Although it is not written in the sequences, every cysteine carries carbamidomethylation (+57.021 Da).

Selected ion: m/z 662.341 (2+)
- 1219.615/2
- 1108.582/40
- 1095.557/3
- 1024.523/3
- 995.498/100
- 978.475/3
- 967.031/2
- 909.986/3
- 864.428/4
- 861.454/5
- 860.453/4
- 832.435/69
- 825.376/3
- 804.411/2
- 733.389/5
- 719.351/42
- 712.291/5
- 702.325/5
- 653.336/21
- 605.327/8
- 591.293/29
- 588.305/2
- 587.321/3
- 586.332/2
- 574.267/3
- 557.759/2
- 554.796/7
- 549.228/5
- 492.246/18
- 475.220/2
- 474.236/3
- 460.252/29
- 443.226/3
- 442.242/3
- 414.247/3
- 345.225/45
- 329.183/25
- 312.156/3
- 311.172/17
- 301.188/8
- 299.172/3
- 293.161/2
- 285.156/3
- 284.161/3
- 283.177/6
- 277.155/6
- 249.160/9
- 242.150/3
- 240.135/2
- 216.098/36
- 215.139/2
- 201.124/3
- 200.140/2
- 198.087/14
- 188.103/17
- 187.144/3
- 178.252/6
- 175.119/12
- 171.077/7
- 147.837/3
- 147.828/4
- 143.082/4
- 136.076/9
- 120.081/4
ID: NTLYLQMGS(fo)LR (leaning, 80%)
Observed mass: 1322.667 Da
Identified fragments:
mz,ion
136.076,imm Y
175.119,y1
187.144,int. TL-CO
188.103,a2
198.087,b2-H2O
215.139,int. TL
216.098,b2
242.150,int. LQ
249.160,int. LY-CO
277.155,int. LY
301.188,a3
311.172,b3-H2O
312.156,b3-NH3
329.183,b3
442.242,y4-H2O
443.226,y4-NH3
460.252,y4
474.236,b4-H2O
475.220,b4-NH3
492.246,b4
554.796,y9²⁺
574.267,y5-NH3
587.321,b5-H2O
588.305,b5-NH3
591.293,y5
605.327,b5
653.336,p-H2O²⁺
702.325,y6-NH3
719.351,y6
733.389,b6
832.435,y7
864.428,b7
978.475,y8-NH3
995.498,y8
1108.582,y9

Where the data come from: The sample was taken from Homo sapiens. Proteins were digested with trypsin. Mass spectrometer Orbitrap Fusion Lumos, fragmentation HCD.